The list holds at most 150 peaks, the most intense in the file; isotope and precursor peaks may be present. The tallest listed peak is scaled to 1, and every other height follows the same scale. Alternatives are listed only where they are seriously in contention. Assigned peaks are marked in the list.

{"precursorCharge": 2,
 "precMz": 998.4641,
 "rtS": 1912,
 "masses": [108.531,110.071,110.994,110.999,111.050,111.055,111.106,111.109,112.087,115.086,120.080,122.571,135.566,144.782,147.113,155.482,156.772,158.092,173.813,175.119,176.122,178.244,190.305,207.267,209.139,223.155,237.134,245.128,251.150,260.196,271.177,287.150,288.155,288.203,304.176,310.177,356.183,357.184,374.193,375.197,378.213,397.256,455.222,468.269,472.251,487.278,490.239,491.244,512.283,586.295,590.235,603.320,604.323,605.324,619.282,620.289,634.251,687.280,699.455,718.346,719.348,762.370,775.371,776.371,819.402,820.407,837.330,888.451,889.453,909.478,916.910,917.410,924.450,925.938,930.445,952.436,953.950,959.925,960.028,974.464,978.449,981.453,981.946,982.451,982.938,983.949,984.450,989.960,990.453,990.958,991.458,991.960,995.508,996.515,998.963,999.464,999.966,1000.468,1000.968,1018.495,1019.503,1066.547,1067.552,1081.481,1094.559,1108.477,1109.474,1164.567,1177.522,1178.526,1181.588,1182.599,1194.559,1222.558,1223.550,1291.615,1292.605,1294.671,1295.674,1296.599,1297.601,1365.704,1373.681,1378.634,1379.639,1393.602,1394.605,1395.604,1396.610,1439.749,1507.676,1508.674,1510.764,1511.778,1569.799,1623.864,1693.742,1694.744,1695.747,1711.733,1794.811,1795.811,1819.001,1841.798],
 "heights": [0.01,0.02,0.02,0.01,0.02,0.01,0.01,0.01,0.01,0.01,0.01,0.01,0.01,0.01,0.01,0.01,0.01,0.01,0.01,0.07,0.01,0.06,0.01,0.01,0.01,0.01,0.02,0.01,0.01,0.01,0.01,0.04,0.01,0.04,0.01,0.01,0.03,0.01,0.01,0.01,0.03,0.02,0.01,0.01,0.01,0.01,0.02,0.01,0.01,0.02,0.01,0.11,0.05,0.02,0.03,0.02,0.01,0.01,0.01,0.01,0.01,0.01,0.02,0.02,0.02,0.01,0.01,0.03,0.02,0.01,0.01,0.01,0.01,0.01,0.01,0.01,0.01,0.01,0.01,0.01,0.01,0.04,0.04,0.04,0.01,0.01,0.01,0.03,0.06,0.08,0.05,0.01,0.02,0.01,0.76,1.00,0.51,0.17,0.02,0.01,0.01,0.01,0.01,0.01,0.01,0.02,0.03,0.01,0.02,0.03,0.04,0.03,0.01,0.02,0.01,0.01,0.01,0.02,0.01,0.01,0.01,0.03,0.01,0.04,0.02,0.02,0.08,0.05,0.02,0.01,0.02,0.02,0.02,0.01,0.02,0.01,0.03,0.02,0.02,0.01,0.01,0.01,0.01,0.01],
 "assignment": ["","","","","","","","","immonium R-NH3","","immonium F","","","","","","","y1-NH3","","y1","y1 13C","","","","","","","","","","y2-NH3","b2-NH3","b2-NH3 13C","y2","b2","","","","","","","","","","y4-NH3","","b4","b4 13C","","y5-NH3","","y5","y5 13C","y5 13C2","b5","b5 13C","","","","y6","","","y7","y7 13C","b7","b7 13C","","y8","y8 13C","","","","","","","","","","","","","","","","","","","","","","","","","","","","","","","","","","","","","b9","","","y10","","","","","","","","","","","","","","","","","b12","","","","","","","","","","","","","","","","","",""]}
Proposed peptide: FRGEESLC[Carbamidomethyl]EIGDNNSIR (prob. 99%)
Modified residues: carbamidomethylation on C8
Theoretical neutral mass: 1994.9116 Da
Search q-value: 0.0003
Neutral mass: 1994.914 Da
Residues whose order the peaks leave open: F1-R2, G3-E4, S6-L7, C8-E9, N13-S15
Another precursor seems to contribute: HVHIAC[Carbamidomethyl]VIASPEGIDHIK, charge 2, m/z 998.53; its peaks: y1 (147.11); b2 (237.13); y2 (260.20); b3 (374.19); y3 (397.26); b4 (487.28); y4 (512.28); y9 (995.51); y10 (1066.55)

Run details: Sample origin: Prevotella intermedia ATCC 25611 = DSM 20706. Recorded for this sample: strain: ATCC 25611. Enzymatic digestion was performed using trypsin. Note that the data were acquired on Orbitrap Fusion Lumos with HCD fragmentation.